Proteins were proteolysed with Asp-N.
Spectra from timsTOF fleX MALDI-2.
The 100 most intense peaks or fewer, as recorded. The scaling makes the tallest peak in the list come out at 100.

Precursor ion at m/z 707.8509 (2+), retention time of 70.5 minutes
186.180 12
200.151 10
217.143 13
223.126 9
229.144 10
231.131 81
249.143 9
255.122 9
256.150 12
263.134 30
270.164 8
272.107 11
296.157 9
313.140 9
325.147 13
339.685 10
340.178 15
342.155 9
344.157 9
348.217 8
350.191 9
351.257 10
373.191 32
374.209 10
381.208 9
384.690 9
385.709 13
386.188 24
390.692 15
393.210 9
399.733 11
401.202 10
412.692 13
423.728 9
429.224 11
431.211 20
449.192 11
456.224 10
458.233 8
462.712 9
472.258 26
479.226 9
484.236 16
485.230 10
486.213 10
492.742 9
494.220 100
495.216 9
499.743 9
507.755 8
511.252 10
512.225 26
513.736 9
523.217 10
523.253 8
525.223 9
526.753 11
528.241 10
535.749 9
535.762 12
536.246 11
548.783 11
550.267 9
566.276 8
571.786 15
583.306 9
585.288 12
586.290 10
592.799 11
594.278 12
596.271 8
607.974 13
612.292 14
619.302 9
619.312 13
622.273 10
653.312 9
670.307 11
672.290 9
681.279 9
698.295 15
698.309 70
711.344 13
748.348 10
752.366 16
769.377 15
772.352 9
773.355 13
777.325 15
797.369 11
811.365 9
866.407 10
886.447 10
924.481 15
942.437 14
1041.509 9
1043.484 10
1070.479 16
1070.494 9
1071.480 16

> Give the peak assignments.
512.225 (b(4)), 698.309 (b(5) +W), 942.437 (b(7) +PF), 1070.494 (b(8) +Q), 535.749 (b(8)++), 585.288 (b(9)++ +V), 886.447 (y(7)-NH3), 494.220 (b(4)-H2O), 681.279 (b(5)-NH3), 462.712 (b(7)-H2O++), 526.753 (b(8)-H2O++), 484.236 (a(4)), 536.246 (b(8)++ 13C)

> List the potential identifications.
  DMKHWPFQVIN (0.98)

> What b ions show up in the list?
b4, b5, b7, b8 and b9.

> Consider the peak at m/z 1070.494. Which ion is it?
The signal at m/z 1070.494 corresponds to b(8), namely the first 8 residues (DMKHWPFQ), charge 1+.

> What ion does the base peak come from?
m/z 494.220 is assigned as b(4)-H2O, that is, the first 4 residues (DMKH), charge 1+ after loss of water.